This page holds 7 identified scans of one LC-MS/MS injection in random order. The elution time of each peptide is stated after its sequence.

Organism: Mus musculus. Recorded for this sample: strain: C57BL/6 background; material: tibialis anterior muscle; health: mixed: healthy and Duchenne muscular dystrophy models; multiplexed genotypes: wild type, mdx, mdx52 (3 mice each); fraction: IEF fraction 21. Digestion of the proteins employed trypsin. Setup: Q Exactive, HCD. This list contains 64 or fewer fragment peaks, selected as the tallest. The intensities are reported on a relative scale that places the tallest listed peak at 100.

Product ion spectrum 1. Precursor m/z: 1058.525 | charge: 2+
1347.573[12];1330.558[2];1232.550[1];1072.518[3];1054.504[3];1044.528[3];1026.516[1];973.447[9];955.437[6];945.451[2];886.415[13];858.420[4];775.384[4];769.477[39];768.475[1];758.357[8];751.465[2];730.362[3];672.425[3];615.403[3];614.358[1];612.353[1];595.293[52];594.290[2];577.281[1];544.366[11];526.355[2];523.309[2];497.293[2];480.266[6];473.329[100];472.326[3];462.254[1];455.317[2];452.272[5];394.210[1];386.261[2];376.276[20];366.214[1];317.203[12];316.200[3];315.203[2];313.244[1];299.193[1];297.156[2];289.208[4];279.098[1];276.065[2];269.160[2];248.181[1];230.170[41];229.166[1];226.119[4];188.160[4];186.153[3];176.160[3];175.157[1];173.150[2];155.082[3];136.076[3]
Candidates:
  (+229.16)-SYDYQSVC(+57.02)DPGAAPK(+229.16) (near certain)
Fragment ions:
1347.573[12] b9;1330.558[2] b9-NH3;1232.550[1] b8;1072.518[3] b7;1054.504[3] b7-H2O;1044.528[3] y8;1026.516[1] y8-H2O;973.447[9] b6;955.437[6] b6-H2O;945.451[2] a6;886.415[13] b5;858.420[4] a5;775.384[4] none;769.477[39] y6;768.475[1] none;758.357[8] b4;751.465[2] none;730.362[3] a4;672.425[3] y5;615.403[3] y4;614.358[1] none;612.353[1] none;595.293[52] b3;594.290[2] none;577.281[1] b3-H2O;544.366[11] y3;526.355[2] y3-H2O;523.309[2] none;497.293[2] none;480.266[6] b2;473.329[100] y2;472.326[3] none;462.254[1] b2-H2O;455.317[2] y2-H2O;452.272[5] a2;394.210[1] internal PGAAP;386.261[2] none;376.276[20] y1;366.214[1] none;317.203[12] b1;316.200[3] none;315.203[2] none;313.244[1] none;299.193[1] none;297.156[2] internal PGAA;289.208[4] a1;279.098[1] internal YD;276.065[2] internal C(+57.02)D;269.160[2] none;248.181[1] none;230.170[41] intact tag;229.166[1] none;226.119[4] internal PGA;188.160[4] none;186.153[3] none;176.160[3] none;175.157[1] none;173.150[2] none;155.082[3] internal PG;136.076[3] Y immonium
Recorded at 37.3 min

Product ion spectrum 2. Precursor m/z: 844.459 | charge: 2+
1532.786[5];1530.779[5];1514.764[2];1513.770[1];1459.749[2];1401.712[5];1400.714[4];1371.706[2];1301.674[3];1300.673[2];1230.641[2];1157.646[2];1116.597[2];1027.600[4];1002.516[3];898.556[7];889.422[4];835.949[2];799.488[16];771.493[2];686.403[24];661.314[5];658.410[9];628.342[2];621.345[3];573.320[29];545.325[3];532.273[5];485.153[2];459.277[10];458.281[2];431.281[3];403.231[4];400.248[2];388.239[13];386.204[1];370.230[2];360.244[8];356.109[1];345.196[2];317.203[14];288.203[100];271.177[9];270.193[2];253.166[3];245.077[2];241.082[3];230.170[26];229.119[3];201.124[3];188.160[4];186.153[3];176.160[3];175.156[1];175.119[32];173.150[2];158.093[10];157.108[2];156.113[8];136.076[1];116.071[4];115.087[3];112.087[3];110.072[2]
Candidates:
  (+229.16)-SAANLIVEEEDLR (near certain)
Fragment ions:
1532.786[5] none;1530.779[5] none;1514.764[2] none;1513.770[1] none;1459.749[2] none;1401.712[5] b11 M+1;1400.714[4] b11;1371.706[2] y12;1301.674[3] y11 M+1;1300.673[2] y11;1230.641[2] none;1157.646[2] none;1116.597[2] none;1027.600[4] b8;1002.516[3] y8;898.556[7] b7;889.422[4] y7;835.949[2] p-NH3++;799.488[16] b6;771.493[2] a6;686.403[24] b5;661.314[5] y5;658.410[9] a5;628.342[2] none;621.345[3] none;573.320[29] b4;545.325[3] a4;532.273[5] y4;485.153[2] none;459.277[10] b3;458.281[2] none;431.281[3] a3;403.231[4] y3;400.248[2] none;388.239[13] b2;386.204[1] y3-NH3;370.230[2] b2-H2O;360.244[8] a2;356.109[1] none;345.196[2] none;317.203[14] b1;288.203[100] y2;271.177[9] y2-NH3;270.193[2] y2-H2O;253.166[3] none;245.077[2] internal ED;241.082[3] none;230.170[26] intact tag;229.119[3] internal VE;201.124[3] internal VE-CO;188.160[4] none;186.153[3] none;176.160[3] none;175.156[1] none;175.119[32] y1;173.150[2] none;158.093[10] y1-NH3;157.108[2] y1-H2O;156.113[8] none;136.076[1] none;116.071[4] none;115.087[3] none;112.087[3] R-NH3 immonium;110.072[2] none
Recorded at 46.6 min

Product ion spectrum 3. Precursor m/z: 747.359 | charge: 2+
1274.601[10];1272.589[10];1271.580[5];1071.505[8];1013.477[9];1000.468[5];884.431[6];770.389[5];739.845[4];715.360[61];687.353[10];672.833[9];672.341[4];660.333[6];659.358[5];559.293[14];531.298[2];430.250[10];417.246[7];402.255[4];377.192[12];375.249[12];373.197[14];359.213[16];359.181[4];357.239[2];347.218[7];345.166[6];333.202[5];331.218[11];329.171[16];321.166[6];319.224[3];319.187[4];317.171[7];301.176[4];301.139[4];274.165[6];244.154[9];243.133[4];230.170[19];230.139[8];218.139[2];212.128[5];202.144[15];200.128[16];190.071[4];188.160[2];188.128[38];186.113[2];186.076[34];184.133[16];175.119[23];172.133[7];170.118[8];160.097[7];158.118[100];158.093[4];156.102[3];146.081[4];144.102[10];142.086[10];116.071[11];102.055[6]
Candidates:
  (+229.16)-EAEQM(+15.99)GGELER (near certain)
Fragment ions:
1274.601[10] none;1272.589[10] none;1271.580[5] none;1071.505[8] y10-CH4SO;1013.477[9] b8-CH4SO;1000.468[5] y9-CH4SO;884.431[6] b7-CH4SO;770.389[5] b5-CH4SO;739.845[4] none;715.360[61] p-CH4SO++;687.353[10] b4;672.833[9] none;672.341[4] none;660.333[6] y6;659.358[5] a4;559.293[14] b3;531.298[2] a3;430.250[10] b2;417.246[7] y3;402.255[4] a2;377.192[12] none;375.249[12] none;373.197[14] none;359.213[16] b1;359.181[4] none;357.239[2] none;347.218[7] none;345.166[6] none;333.202[5] none;331.218[11] a1;329.171[16] none;321.166[6] none;319.224[3] none;319.187[4] none;317.171[7] none;301.176[4] none;301.139[4] none;274.165[6] none;244.154[9] none;243.133[4] none;230.170[19] intact tag;230.139[8] none;218.139[2] none;212.128[5] none;202.144[15] none;200.128[16] none;190.071[4] none;188.160[2] none;188.128[38] none;186.113[2] none;186.076[34] none;184.133[16] none;175.119[23] y1;172.133[7] none;170.118[8] none;160.097[7] none;158.118[100] none;158.093[4] y1-NH3;156.102[3] none;146.081[4] none;144.102[10] none;142.086[10] none;116.071[11] none;102.055[6] E immonium
Recorded at 19.3 min

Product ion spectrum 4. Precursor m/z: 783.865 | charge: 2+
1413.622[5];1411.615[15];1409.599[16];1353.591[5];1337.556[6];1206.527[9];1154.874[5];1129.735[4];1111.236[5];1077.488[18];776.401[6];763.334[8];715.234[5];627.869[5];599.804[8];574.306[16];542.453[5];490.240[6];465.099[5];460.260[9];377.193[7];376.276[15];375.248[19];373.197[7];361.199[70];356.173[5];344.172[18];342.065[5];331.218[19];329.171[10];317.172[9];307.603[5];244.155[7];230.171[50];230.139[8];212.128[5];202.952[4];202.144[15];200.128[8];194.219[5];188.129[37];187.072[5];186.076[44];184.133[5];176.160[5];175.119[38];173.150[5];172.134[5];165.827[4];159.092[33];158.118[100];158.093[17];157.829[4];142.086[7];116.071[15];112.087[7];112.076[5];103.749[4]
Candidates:
  (+229.16)-TENTESGEEWR (near certain)
Fragment ions:
1413.622[5] none;1411.615[15] none;1409.599[16] none;1353.591[5] none;1337.556[6] none;1206.527[9] b9;1154.874[5] none;1129.735[4] none;1111.236[5] none;1077.488[18] b8;776.401[6] none;763.334[8] y6;715.234[5] none;627.869[5] none;599.804[8] none;574.306[16] b3;542.453[5] none;490.240[6] y3;465.099[5] none;460.260[9] b2;377.193[7] none;376.276[15] none;375.248[19] none;373.197[7] none;361.199[70] y2;356.173[5] none;344.172[18] y2-NH3;342.065[5] none;331.218[19] b1;329.171[10] none;317.172[9] none;307.603[5] none;244.155[7] none;230.171[50] intact tag;230.139[8] none;212.128[5] none;202.952[4] none;202.144[15] none;200.128[8] none;194.219[5] none;188.129[37] none;187.072[5] none;186.076[44] none;184.133[5] none;176.160[5] none;175.119[38] y1;173.150[5] none;172.134[5] none;165.827[4] none;159.092[33] W immonium;158.118[100] none;158.093[17] y1-NH3;157.829[4] none;142.086[7] none;116.071[15] none;112.087[7] R-NH3 immonium;112.076[5] none;103.749[4] none
Recorded at 24.2 min

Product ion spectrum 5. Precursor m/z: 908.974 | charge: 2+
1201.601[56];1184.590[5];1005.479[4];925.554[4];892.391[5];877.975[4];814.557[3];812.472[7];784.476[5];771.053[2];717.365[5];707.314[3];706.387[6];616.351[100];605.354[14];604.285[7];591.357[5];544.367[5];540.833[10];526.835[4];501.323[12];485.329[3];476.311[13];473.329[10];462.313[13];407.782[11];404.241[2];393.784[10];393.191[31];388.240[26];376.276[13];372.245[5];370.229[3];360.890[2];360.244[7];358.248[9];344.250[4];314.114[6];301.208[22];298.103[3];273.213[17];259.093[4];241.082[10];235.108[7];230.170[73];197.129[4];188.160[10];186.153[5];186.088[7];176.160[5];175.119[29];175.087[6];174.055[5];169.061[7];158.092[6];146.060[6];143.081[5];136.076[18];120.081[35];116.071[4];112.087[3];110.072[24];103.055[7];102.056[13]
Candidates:
  (+229.16)-ASLDPVLGQAQDSMR (near certain)
Fragment ions:
1201.601[56] y11;1184.590[5] none;1005.479[4] y9;925.554[4] b7;892.391[5] y8;877.975[4] none;814.557[3] none;812.472[7] b6;784.476[5] a6;771.053[2] none;717.365[5] none;707.314[3] y6;706.387[6] none;616.351[100] b4;605.354[14] none;604.285[7] none;591.357[5] none;544.367[5] none;540.833[10] none;526.835[4] none;501.323[12] b3;485.329[3] none;476.311[13] none;473.329[10] a3;462.313[13] none;407.782[11] none;404.241[2] none;393.784[10] none;393.191[31] y3;388.240[26] b2;376.276[13] none;372.245[5] none;370.229[3] b2-H2O;360.890[2] none;360.244[7] a2;358.248[9] none;344.250[4] none;314.114[6] none;301.208[22] b1;298.103[3] none;273.213[17] a1;259.093[4] none;241.082[10] none;235.108[7] none;230.170[73] intact tag;197.129[4] internal PV;188.160[10] none;186.153[5] none;186.088[7] internal GQ;176.160[5] none;175.119[29] y1;175.087[6] none;174.055[5] none;169.061[7] none;158.092[6] y1-NH3;146.060[6] none;143.081[5] none;136.076[18] none;120.081[35] none;116.071[4] none;112.087[3] R-NH3 immonium;110.072[24] none;103.055[7] none;102.056[13] none
Recorded at 46.7 min

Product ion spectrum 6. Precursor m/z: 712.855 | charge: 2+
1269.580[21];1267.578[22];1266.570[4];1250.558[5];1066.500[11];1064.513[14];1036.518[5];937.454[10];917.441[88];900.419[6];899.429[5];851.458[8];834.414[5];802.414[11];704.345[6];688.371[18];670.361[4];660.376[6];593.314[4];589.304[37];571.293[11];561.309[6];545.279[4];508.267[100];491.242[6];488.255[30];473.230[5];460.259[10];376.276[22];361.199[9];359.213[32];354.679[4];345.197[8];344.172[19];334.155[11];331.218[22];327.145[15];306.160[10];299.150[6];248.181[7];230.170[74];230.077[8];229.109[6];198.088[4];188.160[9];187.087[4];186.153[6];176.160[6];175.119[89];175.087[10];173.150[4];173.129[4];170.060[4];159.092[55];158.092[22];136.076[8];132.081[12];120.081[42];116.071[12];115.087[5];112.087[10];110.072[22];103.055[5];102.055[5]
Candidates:
  (+229.16)-EETVNDFWR (near certain)
Fragment ions:
1269.580[21] none;1267.578[22] none;1266.570[4] none;1250.558[5] none;1066.500[11] y8;1064.513[14] b7;1036.518[5] a7;937.454[10] y7;917.441[88] b6;900.419[6] b6-NH3;899.429[5] b6-H2O;851.458[8] none;834.414[5] none;802.414[11] b5;704.345[6] p-NH3++;688.371[18] b4;670.361[4] b4-H2O;660.376[6] a4;593.314[4] none;589.304[37] b3;571.293[11] b3-H2O;561.309[6] a3;545.279[4] none;508.267[100] y3;491.242[6] y3-NH3;488.255[30] b2;473.230[5] none;460.259[10] a2;376.276[22] none;361.199[9] y2;359.213[32] b1;354.679[4] none;345.197[8] none;344.172[19] y2-NH3;334.155[11] internal FW;331.218[22] a1;327.145[15] none;306.160[10] internal FW-CO;299.150[6] none;248.181[7] none;230.170[74] intact tag;230.077[8] internal ND;229.109[6] none;198.088[4] none;188.160[9] none;187.087[4] none;186.153[6] none;176.160[6] none;175.119[89] y1;175.087[10] none;173.150[4] none;173.129[4] none;170.060[4] none;159.092[55] W immonium;158.092[22] y1-NH3;136.076[8] none;132.081[12] none;120.081[42] F immonium;116.071[12] none;115.087[5] none;112.087[10] R-NH3 immonium;110.072[22] none;103.055[5] none;102.055[5] E immonium
Recorded at 44.6 min

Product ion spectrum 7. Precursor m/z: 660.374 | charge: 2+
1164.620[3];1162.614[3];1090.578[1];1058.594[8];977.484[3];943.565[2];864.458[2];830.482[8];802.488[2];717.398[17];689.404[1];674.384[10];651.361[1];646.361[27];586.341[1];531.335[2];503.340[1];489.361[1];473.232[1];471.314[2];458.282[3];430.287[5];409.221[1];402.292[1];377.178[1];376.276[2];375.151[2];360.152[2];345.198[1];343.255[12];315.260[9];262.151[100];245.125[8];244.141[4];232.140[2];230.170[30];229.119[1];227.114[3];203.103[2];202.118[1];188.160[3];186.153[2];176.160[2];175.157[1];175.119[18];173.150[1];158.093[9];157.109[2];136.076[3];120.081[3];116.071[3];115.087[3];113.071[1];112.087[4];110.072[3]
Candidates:
  (+229.16)-LSTDAILDSR (near certain)
Fragment ions:
1164.620[3] none;1162.614[3] none;1090.578[1] none;1058.594[8] b8;977.484[3] y9;943.565[2] b7;864.458[2] none;830.482[8] b6;802.488[2] a6;717.398[17] b5;689.404[1] a5;674.384[10] y6;651.361[1] p-H2O++;646.361[27] b4;586.341[1] none;531.335[2] b3;503.340[1] a3;489.361[1] none;473.232[1] y4-NH3;471.314[2] none;458.282[3] none;430.287[5] b2;409.221[1] none;402.292[1] a2;377.178[1] y3;376.276[2] none;375.151[2] internal STDA;360.152[2] y3-NH3;345.198[1] none;343.255[12] b1;315.260[9] a1;262.151[100] y2;245.125[8] y2-NH3;244.141[4] y2-H2O;232.140[2] none;230.170[30] intact tag;229.119[1] internal LD;227.114[3] none;203.103[2] none;202.118[1] none;188.160[3] none;186.153[2] none;176.160[2] none;175.157[1] none;175.119[18] y1;173.150[1] none;158.093[9] y1-NH3;157.109[2] y1-H2O;136.076[3] none;120.081[3] none;116.071[3] none;115.087[3] none;113.071[1] none;112.087[4] R-NH3 immonium;110.072[3] none
Recorded at 44.8 min